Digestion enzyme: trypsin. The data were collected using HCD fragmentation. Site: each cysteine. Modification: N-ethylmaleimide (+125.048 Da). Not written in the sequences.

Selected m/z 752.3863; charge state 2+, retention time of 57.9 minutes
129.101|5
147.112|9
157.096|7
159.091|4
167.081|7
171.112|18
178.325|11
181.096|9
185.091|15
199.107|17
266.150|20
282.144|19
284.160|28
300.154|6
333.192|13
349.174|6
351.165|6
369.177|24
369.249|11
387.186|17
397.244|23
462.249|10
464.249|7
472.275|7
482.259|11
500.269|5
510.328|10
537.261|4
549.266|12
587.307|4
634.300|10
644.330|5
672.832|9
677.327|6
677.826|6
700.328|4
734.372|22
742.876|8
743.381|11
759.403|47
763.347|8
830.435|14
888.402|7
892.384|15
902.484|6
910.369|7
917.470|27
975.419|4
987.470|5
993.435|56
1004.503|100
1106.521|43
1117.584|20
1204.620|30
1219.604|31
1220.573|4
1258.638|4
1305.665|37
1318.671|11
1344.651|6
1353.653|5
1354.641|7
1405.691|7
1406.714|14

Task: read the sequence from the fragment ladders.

A neutral mass of 1502.758 Da follows from the precursor at m/z 752.3863 with charge 2+.

y ladder as read from the C-terminus, with water plus a proton (19.018) as the base:
y1 147.112: +128.094 = K
y2 333.192: +186.080 = W
y4 549.266: +216.074 = possibly D + T, or E + S
y6 759.403: +210.137 = possibly L/I + P
y7 830.435: +71.032 = A
y8 917.470: +87.035 = S
y9 1004.503: +87.033 = S
y10 1117.584: +113.081 = L/I
y11 1204.620: +87.036 = S
y12 1305.665: +101.045 = T
y13 1406.714: +101.049 = T
Spacing between the final y ion and MH+: 97.05 = P

b series (read from the N-terminus; start 1.007, a proton):
b2 199.107: +198.100 = possibly P + T
b3 300.154: +101.047 = T
b4 387.186: +87.032 = S
b5 500.269: +113.083 = L/I
b6 587.307: +87.038 = S

Sequence with mass gaps: PTTSLSSA(210.137 Da)(216.074 Da)WK. Each L may be isoleucine.

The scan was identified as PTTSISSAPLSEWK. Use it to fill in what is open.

Gap 210.137 -> PL (210.137)
Gap 216.074 -> SE (216.075)
The whole peptide comes to 1502.762 Da, against 1502.758 measured.

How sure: 99%
Marked peaks:
m/z 129.101: y1-H2O+
m/z 147.112: y1+
m/z 159.091: imm. W
m/z 171.112: a2+
m/z 181.096: b2-H2O+
m/z 199.107: b2+
m/z 282.144: b3-H2O+
m/z 300.154: b3+
m/z 333.192: y2+
m/z 369.177: b4-H2O+
m/z 387.186: b4+
m/z 472.275: a5+
m/z 482.259: b5-H2O+
m/z 500.269: b5+
m/z 549.266: y4+
m/z 587.307: b6+
m/z 743.381: parent-H2O++
m/z 759.403: y6+
m/z 830.435: y7+
m/z 917.470: y8+
m/z 987.470: y9-NH3+
m/z 1004.503: y9+
m/z 1117.584: y10+
m/z 1204.620: y11+
m/z 1305.665: y12+
m/z 1406.714: y13+